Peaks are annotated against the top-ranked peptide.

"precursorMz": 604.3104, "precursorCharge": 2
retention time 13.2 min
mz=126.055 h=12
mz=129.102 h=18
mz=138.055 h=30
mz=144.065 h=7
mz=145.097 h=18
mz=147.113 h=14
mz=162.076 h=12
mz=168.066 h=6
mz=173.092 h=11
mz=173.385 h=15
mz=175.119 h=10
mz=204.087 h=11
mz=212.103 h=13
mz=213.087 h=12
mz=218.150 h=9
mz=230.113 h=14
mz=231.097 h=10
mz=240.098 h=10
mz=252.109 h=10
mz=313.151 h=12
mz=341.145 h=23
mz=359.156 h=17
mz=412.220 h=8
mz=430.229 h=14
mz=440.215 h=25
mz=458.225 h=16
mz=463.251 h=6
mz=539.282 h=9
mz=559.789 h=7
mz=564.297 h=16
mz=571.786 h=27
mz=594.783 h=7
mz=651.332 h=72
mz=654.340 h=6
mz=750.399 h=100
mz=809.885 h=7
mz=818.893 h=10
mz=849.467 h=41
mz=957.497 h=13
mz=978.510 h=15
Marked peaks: y(8) at 750.399, y(7) at 651.332, y(9) at 849.467, b(5)-H2O at 440.215, b(4)-H2O at 341.145, int TA-CO at 145.097, y(1)-H2O at 129.102, b(4) at 359.156, y(6) at 564.297, b(5) at 458.225, y(10) at 978.510, b(3) at 230.113, y(1) at 147.113, a(5) at 430.229, b(3)-H2O at 212.103, int TE-H2O at 213.087, int TA at 173.092, int TE at 231.097, y(2) at 218.150, b(6)-H2O at 539.282, y(12)-H2O++ at 559.789, y(5) at 463.251
Proposed peptide: AGTEVVSTGSTAK
Conf.: secure
Other possibilities: none close
Elemental formula: C49H86N14O21; Mass error: -2.4 ppm; Matched intensity: 69%; Bond coverage: 8 of 12; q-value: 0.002

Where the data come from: Recorded for this sample: organism: human gut microbiota; material: fecal microbes (stool). Enzyme used for proteolysis: trypsin. For these measurements the instrument was Orbitrap Fusion and fragmentation was done by HCD.